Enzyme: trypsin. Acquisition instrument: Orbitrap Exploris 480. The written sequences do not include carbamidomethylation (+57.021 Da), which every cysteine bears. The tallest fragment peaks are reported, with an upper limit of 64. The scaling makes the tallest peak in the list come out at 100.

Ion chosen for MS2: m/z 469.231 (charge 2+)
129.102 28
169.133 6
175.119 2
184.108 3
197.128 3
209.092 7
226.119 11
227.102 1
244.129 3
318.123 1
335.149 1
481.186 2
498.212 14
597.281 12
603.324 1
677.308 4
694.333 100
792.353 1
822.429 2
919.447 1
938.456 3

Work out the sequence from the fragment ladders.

Precursor m/z 469.231, charge 2+, neutral mass 936.447 Da.

The y ions, taken from the C-terminus, build up from water plus a proton (19.018):
y1 175.119: +156.101 = R
y2 335.149: +160.030 = C(+57.02)
y3 498.212: +163.063 = Y
y4 597.281: +99.069 = V
y5 694.333: +97.052 = P
y6 822.429: +128.096 = K
Remainder from the last y ion to MH+: 115.03 = D

The matching sequence is DKPVYCR, which has a calculated mass of 936.449 Da.

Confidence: 99%
Annotation:
mz,ion
694.333,y5
498.212,y3
597.281,y4
226.119,b2-18
169.133,int PV-28
677.308,y5-17
197.128,int PV
244.129,b2
481.186,y3-17
175.119,y1
822.429,y6
227.102,b2-17
318.123,y2-17
335.149,y2